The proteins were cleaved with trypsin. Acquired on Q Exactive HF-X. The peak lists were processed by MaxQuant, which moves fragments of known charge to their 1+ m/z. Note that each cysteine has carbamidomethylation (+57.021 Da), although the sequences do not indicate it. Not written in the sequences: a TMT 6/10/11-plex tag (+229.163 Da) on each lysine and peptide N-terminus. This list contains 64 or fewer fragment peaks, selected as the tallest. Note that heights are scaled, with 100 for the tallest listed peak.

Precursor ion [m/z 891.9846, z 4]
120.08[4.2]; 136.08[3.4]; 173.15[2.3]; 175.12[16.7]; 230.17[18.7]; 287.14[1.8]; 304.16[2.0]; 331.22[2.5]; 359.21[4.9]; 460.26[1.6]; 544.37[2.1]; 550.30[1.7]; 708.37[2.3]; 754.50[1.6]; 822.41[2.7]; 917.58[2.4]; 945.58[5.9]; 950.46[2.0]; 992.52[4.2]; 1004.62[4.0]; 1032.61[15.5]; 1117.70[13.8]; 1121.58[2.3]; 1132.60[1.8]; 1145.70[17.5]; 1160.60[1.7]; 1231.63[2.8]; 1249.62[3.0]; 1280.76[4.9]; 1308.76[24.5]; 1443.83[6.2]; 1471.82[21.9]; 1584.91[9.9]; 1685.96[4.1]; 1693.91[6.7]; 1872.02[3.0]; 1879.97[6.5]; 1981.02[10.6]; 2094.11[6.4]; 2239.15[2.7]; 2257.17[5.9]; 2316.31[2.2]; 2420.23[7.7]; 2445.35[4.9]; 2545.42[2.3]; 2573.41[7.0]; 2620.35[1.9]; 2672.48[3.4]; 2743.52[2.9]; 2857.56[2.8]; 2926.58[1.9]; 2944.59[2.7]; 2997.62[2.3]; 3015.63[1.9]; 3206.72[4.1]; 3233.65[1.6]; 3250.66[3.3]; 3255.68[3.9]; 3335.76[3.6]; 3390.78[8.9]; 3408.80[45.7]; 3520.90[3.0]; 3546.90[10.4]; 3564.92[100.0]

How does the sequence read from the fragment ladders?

Charge 4+ and m/z 891.9846 put the neutral mass of the precursor at 3563.909 Da.

The y ions, taken from the C-terminus, build up from water plus a proton (19.018):
y1 175.12: +156.10 = R
y2 304.16: +129.04 = E
y4 550.30: +246.14 = tentatively F + V, order unknown
y6 708.37: +158.07 = tentatively A + S, or G + T, order unknown
y7 822.41: +114.04 = N
y9 992.52: +170.11 = tentatively A + V, or G + L/I, order unknown
y11 1249.62: +257.10 = tentatively A + W, or C(+57.02) + P, or E + Q, order unknown
y13 1693.91: +444.29 = tentatively K(+229.16) + S, order unknown
y? 1879.97: +186.06 = tentatively W, or A + D, or E + G, order unknown
y? 1981.02: +101.05 = T
y? 2094.11: +113.09 = L/I
y? 2257.17: +163.06 = Y
y? 2420.23: +163.06 = Y
y? 2620.35: +200.12 = tentatively L/I + S, or T + V, order unknown
y? 3206.72: +586.37 = a gap, left open
Step from the last y ion to MH+: 358.20 = E with the terminal +229.16

b ladder as read from the N-terminus, with a proton (1.007) as the base:
b1 359.21: +358.20 = E with the terminal +229.16
b2 460.26: +101.05 = T
b4 945.58: +485.32 = tentatively K(+229.16) + Q, order unknown
b5 1032.61: +87.03 = S
b6 1145.70: +113.09 = L/I
b7 1308.76: +163.06 = Y
b8 1471.82: +163.06 = Y
b9 1584.91: +113.09 = L/I
b10 1685.96: +101.05 = T
b? 1872.02: +186.06 = tentatively W, or A + D, or E + G, order unknown
b? 2316.31: +444.29 = tentatively K(+229.16) + S, order unknown
b? 2445.35: +129.04 = E
b? 2573.41: +128.06 = Q
b? 2672.48: +99.07 = V
b? 2743.52: +71.04 = A
b? 2857.56: +114.04 = N
b? 2944.59: +87.03 = S
b? 3015.63: +71.04 = A

Combined: ET(485.32 Da)SLYYLT(186.06 Da)(444.29 Da)EQVANSA(246.14 Da)ER. These steps give only the mass of each gap. L is written for L/I.

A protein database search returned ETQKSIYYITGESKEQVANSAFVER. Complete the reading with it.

- QK(+229.16): calculated 485.316, observed 485.32
- GE: calculated 186.064, observed 186.06
- SK(+229.16): calculated 444.290, observed 444.29
- FV: calculated 246.137, observed 246.14
Peptide mass: 3563.908 Da (calculated).

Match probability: 0.99
Ion assignments: 175.12 -> y1 | 304.16 -> y2 | 550.30 -> y4 | 708.37 -> y6 | 822.41 -> y7 | 992.52 -> y9 | 1249.62 -> y11 | 1693.91 -> y13 | 1879.97 -> y15 | 1981.02 -> y16 | 2094.11 -> y17 | 2257.17 -> y18 | 2420.23 -> y19 | 2620.35 -> y21 | 3206.72 -> y24 | 359.21 -> b1 | 460.26 -> b2 | 945.58 -> b4 | 1032.61 -> b5 | 1145.70 -> b6 | 1308.76 -> b7 | 1471.82 -> b8 | 1584.91 -> b9 | 1685.96 -> b10 | 1872.02 -> b12 | 2316.31 -> b14 | 2445.35 -> b15 | 2573.41 -> b16 | 2672.48 -> b17 | 2743.52 -> b18 | 2857.56 -> b19 | 2944.59 -> b20 | 3015.63 -> b21 | 3390.78 -> b24 | 287.14 -> y2-NH3 | 2239.15 -> y18-H2O | 2926.58 -> b20-H2O | 2997.62 -> b21-H2O | 331.22 -> a1 | 917.58 -> a4 | 1004.62 -> a5 | 1117.70 -> a6 | 1280.76 -> a7 | 1443.83 -> a8 | 2545.42 -> a16 | 3564.92 -> parent | 120.08 -> F immonium | 136.08 -> Y immonium | 230.17 -> tag ion